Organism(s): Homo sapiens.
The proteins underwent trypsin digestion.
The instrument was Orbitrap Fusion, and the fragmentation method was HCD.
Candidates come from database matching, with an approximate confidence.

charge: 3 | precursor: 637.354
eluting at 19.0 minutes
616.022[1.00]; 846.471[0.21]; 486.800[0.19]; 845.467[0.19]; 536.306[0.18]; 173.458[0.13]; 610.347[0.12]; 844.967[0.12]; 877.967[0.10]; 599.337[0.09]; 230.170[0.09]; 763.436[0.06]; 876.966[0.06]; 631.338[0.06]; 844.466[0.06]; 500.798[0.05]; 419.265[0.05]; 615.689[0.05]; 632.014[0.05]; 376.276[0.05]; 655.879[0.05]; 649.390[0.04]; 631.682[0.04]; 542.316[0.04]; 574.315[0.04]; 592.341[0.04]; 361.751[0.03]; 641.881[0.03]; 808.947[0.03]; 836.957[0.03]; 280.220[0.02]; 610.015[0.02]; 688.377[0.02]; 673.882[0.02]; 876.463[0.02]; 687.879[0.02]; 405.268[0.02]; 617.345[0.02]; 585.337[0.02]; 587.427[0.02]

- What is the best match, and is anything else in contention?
  1. [TMT6plex]-K[TMT6plex]YSYM[Oxidation]NIC[Carbamidomethyl]K[TMT6plex] [99%]

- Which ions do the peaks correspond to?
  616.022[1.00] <precursor-CH4SO+++>; 846.471[0.21] <y5-CH4SO>; 486.800[0.19] <none>; 845.467[0.19] <none>; 536.306[0.18] <y2>; 173.458[0.13] <none>; 610.347[0.12] <none>; 844.967[0.12] <none>; 877.967[0.10] <none>; 599.337[0.09] <none>; 230.170[0.09] <intact tag>; 763.436[0.06] <y4>; 876.966[0.06] <none>; 631.338[0.06] <b6++>; 844.466[0.06] <none>; 500.798[0.05] <b4++>; 419.265[0.05] <b3++>; 615.689[0.05] <none>; 632.014[0.05] <precursor-NH3+++ isotope>; 376.276[0.05] <y1>; 655.879[0.05] <none>; 649.390[0.04] <y3>; 631.682[0.04] <precursor-NH3+++>; 542.316[0.04] <none>; 574.315[0.04] <b5++>; 592.341[0.04] <none>; 361.751[0.03] <none>; 641.881[0.03] <none>; 808.947[0.03] <none>; 836.957[0.03] <none>; 280.220[0.02] <none>; 610.015[0.02] <none>; 688.377[0.02] <b7++ isotope>; 673.882[0.02] <none>; 876.463[0.02] <none>; 687.879[0.02] <b7++>; 405.268[0.02] <none>; 617.345[0.02] <none>; 585.337[0.02] <none>; 587.427[0.02] <b1>

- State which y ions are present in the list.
  y1, y2, y3 and y4.

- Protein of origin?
  Outer dense fiber protein 1 (ODF1, Q14990), residues 165 to 173.